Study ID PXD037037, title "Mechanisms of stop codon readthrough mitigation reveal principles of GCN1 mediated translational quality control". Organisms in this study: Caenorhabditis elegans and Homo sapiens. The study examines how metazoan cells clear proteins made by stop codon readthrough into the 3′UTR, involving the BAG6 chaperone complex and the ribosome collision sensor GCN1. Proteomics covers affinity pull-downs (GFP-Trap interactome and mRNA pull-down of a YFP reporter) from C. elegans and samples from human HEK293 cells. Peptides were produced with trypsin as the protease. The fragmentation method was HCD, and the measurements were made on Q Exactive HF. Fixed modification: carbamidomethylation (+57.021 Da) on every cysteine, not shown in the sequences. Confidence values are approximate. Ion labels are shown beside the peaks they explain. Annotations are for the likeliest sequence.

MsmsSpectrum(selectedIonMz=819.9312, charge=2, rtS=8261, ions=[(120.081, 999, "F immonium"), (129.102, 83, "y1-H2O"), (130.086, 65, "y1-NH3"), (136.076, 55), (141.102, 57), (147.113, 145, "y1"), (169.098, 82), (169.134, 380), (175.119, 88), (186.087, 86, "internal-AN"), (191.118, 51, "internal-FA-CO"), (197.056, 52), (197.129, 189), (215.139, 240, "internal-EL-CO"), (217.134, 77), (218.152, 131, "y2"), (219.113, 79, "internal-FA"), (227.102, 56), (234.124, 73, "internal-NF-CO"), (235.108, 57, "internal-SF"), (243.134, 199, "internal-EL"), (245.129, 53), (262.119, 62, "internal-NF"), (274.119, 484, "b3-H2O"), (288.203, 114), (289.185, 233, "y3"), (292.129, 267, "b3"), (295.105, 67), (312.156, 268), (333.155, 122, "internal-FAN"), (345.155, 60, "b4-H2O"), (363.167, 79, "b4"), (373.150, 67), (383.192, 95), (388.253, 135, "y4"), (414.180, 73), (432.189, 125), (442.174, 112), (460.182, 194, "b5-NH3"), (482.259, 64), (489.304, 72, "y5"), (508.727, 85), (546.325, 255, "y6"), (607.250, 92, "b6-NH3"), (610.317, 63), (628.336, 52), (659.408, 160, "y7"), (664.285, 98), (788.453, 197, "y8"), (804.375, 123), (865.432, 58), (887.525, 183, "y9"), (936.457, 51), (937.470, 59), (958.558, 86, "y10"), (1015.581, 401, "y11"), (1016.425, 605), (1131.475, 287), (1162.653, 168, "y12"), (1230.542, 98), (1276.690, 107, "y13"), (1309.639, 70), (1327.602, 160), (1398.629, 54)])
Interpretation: GSFANFGAVELGTVAAK
ID confidence: 99%
Elemental formula: C74H115N19O23
Cleavages seen: 14 of 16
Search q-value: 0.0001
Taxon: Caenorhabditis elegans
Measured neutral mass: 1637.848 Da
Residues whose order the peaks leave open: G1-F3